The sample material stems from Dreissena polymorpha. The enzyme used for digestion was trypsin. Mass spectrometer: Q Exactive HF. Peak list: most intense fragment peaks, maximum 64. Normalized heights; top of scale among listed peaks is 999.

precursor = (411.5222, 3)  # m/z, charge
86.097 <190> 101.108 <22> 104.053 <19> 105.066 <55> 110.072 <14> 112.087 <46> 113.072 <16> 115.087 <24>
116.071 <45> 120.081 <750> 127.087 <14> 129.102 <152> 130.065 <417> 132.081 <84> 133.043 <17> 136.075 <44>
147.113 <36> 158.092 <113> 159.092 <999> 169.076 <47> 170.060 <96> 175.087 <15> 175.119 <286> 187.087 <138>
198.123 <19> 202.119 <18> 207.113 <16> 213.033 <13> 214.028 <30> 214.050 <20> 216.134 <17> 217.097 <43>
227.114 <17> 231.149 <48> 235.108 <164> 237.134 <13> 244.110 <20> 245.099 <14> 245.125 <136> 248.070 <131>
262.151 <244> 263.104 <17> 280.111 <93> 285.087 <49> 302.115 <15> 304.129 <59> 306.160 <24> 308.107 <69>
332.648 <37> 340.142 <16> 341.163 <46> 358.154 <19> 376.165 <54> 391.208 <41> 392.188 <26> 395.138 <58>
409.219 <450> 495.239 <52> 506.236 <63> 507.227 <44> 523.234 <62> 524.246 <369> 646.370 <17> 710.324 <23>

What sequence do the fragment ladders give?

The precursor is at m/z 411.5222, its charge is 3+, and its neutral mass is 1231.545 Da.

y ladder, read from the C-terminal end, beginning with water plus a proton (19.018):
y1 175.119: +156.101 = R
y2 262.151: +87.032 = S
y3 409.219: +147.068 = F
y4 524.246: +115.027 = D
y5 710.324: +186.078 = W
Final y -> MH+: 522.23 = an unresolved gap

Beginning at a proton (1.007), read the b ions from the N-terminus:
b2 216.134: +215.127 = tentatively K + S, order unknown
b3 376.165: +160.031 = C(+57.02)
b4 523.234: +147.069 = F

These steps get as far as [gap 215.127]C[Carbamidomethyl]FWDFSR, leaving the gaps open.

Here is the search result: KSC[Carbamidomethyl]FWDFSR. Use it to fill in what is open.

The gap of 215.127 is KS, calculated 215.127.
Total: 1231.544 Da calculated, 1231.545 Da from the precursor.

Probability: 99%
Peak identities:
ion	m/z
a1	101.108
imm R-NH3	112.087
imm F	120.081
imm C(cam)	133.043
y1-NH3	158.092
imm W	159.092
y1	175.119
b2-H2O	198.123
int FS-CO	207.113
b2	216.134
int FS-H2O	217.097
int FS	235.108
y2-NH3	245.125
int SC[Carbamidomethyl]	248.070
y2	262.151
int DF	263.104
int C[Carbamidomethyl]F-CO	280.111
int WD	302.115
int C[Carbamidomethyl]F	308.107
b3-H2O	358.154
b3	376.165
y3-H2O	391.208
y3-NH3	392.188
int SC[Carbamidomethyl]F	395.138
y3	409.219
a4	495.239
y4-H2O	506.236
b4	523.234
y4	524.246
y5	710.324